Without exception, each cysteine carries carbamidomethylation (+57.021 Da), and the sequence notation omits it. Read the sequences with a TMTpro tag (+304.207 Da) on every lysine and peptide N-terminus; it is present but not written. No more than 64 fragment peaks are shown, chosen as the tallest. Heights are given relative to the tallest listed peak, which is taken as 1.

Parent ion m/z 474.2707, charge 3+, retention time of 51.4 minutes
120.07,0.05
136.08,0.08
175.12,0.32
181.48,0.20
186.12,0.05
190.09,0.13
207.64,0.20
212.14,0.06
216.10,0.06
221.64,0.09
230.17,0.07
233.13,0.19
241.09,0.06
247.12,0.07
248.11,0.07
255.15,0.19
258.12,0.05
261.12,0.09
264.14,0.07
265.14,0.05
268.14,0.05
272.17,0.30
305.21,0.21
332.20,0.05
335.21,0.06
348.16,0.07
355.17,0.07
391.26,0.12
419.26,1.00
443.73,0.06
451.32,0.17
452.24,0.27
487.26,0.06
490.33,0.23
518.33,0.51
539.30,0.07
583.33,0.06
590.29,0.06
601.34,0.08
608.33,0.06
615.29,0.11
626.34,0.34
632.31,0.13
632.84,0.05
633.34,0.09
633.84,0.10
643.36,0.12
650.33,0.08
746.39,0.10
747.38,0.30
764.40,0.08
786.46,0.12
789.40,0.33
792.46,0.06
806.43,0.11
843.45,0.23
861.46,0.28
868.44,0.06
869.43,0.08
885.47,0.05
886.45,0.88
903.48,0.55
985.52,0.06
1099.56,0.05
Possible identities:
1. NVPYSQRPR [99%]
Modifications: only the fixed ones; Calculated monoisotopic mass: 1419.7907 Da; Mass error: -0.3 ppm; Bonds covered: 6 of 8; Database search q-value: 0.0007; Residues whose order the peaks leave open: S5-R7
Interpreted peaks:
175.12	y1
272.17	y2
643.36	y5
806.43	y6
903.48	y7
452.24	y7++
419.26	b1
518.33	b2
255.15	y2-NH3
539.30	y4-NH3
626.34	y5-NH3
789.40	y6-NH3
885.47	y7-H2O
886.45	y7-NH3
443.73	y7-NH3++
985.52	y8-NH3
391.26	a1
490.33	a2
216.10	internal SQ
233.13	internal PY-CO
261.12	internal PY
348.16	internal PYS
632.31	internal PYSQR
136.08	Imm-Y
305.21	cleaved tag

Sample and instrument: Species in the dataset: Homo sapiens and Mus musculus. Conditions of this sample: run type: fraction series; material: hippocampus; tmt channels: wild type and Crbn knockout mice (4 each); fraction: 14. Digestion: trypsin. MS instrument: Orbitrap Eclipse | fragmentation: HCD.